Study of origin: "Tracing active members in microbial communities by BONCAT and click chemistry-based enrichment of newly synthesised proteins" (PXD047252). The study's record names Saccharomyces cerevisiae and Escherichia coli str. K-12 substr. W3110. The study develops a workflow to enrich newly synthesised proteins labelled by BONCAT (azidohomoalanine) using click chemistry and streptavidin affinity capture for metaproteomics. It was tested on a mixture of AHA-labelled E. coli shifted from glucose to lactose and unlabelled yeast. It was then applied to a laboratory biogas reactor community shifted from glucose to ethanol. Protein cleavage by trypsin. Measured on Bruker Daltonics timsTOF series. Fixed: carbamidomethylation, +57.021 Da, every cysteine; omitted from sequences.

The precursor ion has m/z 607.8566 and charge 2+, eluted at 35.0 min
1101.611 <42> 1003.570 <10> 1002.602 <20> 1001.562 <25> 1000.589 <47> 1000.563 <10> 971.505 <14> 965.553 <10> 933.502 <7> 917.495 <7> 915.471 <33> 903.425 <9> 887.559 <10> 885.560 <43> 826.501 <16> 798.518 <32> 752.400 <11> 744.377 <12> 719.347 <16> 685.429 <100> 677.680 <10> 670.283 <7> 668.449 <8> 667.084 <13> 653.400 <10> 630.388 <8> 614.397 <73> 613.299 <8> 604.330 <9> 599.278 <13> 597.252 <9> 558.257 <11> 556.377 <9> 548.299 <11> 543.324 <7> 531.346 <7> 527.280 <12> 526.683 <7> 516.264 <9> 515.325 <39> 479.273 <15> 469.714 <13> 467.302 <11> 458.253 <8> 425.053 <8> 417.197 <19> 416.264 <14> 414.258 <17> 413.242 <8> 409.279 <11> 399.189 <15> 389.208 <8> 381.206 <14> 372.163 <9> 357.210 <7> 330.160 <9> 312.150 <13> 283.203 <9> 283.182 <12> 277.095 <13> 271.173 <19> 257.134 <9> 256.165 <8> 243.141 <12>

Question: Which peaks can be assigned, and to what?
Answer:
y3 416.264
y4 515.325
y5 614.397
y6 685.429
y7 798.518
y8 885.560
y9 1000.589
y10 1101.611
b3 330.160
b4 417.197
b3-H2O 312.150
b4-H2O 399.189

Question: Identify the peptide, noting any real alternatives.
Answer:
#1 ITDSLAVVLQR	high, 99%

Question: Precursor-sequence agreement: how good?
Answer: The error is -3.6 ppm relative to the theoretical m/z of 607.8588.

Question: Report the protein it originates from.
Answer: Beta-galactosidase (lacZ, Q8X685, Escherichia coli), residues 4 to 14.

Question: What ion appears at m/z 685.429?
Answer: At m/z 685.429: y6, corresponding to the last 6 residues (AVVLQR), charge 1+.